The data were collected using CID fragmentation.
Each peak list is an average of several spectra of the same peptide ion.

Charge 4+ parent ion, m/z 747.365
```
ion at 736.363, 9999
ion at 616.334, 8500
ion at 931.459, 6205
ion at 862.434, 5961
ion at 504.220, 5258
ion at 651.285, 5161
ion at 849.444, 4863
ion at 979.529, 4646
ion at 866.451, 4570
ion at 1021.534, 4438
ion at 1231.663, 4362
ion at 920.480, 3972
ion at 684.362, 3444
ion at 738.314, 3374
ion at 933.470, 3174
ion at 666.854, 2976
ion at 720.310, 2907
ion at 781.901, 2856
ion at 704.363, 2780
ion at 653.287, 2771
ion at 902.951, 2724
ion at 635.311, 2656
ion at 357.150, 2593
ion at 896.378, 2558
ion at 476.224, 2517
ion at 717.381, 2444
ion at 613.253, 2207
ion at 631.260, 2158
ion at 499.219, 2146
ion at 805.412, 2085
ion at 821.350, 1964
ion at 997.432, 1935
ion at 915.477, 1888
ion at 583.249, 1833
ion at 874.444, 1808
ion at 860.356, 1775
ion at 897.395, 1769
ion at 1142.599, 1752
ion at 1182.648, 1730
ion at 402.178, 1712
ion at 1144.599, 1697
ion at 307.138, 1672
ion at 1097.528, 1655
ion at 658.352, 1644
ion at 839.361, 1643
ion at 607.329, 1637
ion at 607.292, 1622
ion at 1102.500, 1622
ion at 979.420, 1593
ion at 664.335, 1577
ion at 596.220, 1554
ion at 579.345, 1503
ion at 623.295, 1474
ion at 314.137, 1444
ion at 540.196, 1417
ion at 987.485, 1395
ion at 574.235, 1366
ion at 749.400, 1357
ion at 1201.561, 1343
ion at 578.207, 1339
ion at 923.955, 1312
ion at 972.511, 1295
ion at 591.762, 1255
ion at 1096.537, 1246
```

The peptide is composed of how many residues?
The peptide is 29 residues long.

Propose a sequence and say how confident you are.
PAGMFFSTGTQGGGQETTPLTAITQLTHH
Probability: 99%

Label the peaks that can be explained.
mz,ion
736.363,y6
616.334,y11 2+
931.459,y18 2+
504.220,b5
651.285,b6
849.444,y7
1021.534,y9
1231.663,y11
920.480,y8
738.314,b7
666.854,y12 2+
720.310,b7-H2O
781.901,y14 2+
902.951,y17 2+
635.311,y5
357.150,b4
896.378,b9
476.224,a5
717.381,y13 2+
821.350,b8-H2O
997.432,b10
874.444,y16 2+
897.395,b9 13C
658.352,y12-NH3 2+
839.361,b8
607.329,y11-H2O 2+
979.420,b10-H2O
623.295,a6